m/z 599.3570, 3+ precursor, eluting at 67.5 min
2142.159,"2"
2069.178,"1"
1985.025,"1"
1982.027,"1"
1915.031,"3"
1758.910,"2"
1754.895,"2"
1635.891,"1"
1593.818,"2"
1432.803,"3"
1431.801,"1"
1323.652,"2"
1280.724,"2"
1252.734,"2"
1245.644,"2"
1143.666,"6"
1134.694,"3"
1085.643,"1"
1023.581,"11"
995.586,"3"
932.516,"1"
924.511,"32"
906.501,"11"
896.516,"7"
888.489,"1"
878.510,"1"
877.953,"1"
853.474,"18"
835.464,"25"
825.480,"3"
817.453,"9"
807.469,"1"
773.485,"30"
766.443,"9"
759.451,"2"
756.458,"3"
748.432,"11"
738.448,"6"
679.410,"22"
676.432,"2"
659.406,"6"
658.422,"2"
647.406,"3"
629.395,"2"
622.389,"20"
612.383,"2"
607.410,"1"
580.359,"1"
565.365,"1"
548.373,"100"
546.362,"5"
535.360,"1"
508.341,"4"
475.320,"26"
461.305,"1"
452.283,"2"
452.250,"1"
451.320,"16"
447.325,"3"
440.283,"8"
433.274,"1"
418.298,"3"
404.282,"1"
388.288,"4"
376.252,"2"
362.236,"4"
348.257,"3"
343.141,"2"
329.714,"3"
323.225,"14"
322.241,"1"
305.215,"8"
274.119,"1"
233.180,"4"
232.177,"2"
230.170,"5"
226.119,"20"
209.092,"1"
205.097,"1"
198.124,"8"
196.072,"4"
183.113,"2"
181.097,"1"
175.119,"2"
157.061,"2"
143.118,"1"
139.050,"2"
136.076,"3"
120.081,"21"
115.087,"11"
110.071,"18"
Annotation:
m/z 548.373: y2
m/z 924.511: b7
m/z 773.485: y4
m/z 475.320: b2
m/z 835.464: b6-H2O
m/z 679.410: b4
m/z 120.081: F immonium
m/z 226.119: int PQ
m/z 622.389: b3
m/z 853.474: b6
m/z 451.320: y1
m/z 906.501: b7-H2O
m/z 1023.581: b8
m/z 748.432: b5-H2O
m/z 766.443: b5
m/z 198.124: int PQ-CO
m/z 305.215: whole tag
m/z 896.516: a7
m/z 659.406: y3-NH3
m/z 738.448: a5
m/z 362.236: b1
m/z 447.325: a2
m/z 825.480: a6
m/z 995.586: a8
m/z 756.458: y4-NH3
m/z 658.422: y3-H2O
m/z 676.432: y3
m/z 205.097: int FG
Proposed sequence: [TMTpro]-GIFGSSAVPQPK[TMTpro], near certain
Elemental formula: C70[13C]14H136N16[15N]4O22 | Calculated mass: 1795.0489 Da | Error: +0.1 ppm | From protein: Lysine-specific histone demethylase (Kdm1a, A0ABK0LI04) | Position in protein: 733-744 | Species: Rattus norvegicus | Neutral mass: 1795.049 Da

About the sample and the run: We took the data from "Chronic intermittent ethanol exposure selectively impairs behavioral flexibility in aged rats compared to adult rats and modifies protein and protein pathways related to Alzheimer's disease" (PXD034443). Material from Rattus norvegicus was analysed. Conditions of this sample: material: hippocampus; time: aged (70 weeks old at start); tmt mix: ethanol gavage and water gavage rats; fraction: 5. The peptides result from digestion with trypsin. Run on Q Exactive HF.